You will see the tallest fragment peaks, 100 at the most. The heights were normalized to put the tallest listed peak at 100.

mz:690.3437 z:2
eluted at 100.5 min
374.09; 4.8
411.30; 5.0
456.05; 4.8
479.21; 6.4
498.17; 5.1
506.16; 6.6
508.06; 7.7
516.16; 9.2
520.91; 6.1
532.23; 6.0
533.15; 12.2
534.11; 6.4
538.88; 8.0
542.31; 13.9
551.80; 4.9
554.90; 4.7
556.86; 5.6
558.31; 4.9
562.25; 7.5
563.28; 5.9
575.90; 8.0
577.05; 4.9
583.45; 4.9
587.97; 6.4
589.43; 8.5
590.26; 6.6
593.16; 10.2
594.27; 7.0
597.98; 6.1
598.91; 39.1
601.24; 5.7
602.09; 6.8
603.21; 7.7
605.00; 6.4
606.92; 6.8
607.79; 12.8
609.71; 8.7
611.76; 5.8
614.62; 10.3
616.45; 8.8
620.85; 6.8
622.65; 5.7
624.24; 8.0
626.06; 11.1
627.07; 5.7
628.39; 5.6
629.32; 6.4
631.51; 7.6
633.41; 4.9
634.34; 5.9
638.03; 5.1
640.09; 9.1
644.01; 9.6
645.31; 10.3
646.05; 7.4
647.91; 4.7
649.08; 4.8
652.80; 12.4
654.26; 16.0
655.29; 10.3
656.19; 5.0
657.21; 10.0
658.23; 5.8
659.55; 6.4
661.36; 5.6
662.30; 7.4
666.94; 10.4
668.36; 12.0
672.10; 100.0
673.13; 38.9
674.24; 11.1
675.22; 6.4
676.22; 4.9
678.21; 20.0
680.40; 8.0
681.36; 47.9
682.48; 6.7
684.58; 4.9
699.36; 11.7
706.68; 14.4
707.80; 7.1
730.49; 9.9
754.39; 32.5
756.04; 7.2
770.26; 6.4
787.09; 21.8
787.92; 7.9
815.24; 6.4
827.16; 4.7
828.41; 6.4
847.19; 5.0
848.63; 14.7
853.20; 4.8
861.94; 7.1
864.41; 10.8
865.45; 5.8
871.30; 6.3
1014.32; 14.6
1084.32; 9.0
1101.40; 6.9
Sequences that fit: {"NSQGESALNLSLF": "99%"}
Modifications: none; Formula: C59H94N16O22; Calculated mass: 1378.6729 Da; Matched intensity: 18%; Backbone bonds with an ion: 6 of 12; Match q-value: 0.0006; Protein: Protein YdgA (ydgA, P77804); Location: 365-377; Termini: one end was not made by the enzyme; Residues the ladder does not order: N1-E5, A7-L8, L12-F13
Peak labels: y(4) 479.21 | y(5) 593.16 | y(8) 864.41 | b(5) 516.16 | b(6) 603.21 | b(8) 787.09 | b(10) 1014.32 | b(11) 1101.40 | b(5)-H2O 498.17 | b(7)-NH3 657.21 | b(8)-NH3 770.26 | b(11)-NH3 1084.32 | p-H2O^2 681.36 | b(8) isotope 787.92 | y(8) isotope 865.45

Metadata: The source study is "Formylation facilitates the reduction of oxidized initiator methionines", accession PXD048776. Taxonomy: Escherichia coli. Conditions of this sample: method: C18 nanoLC, Orbitrap Fusion Lumos, positive mode, DDA CID. Digestion of the proteins employed trypsin. Ions fragmented via CID. Expect fragment mass errors of up to 0.5 m/z.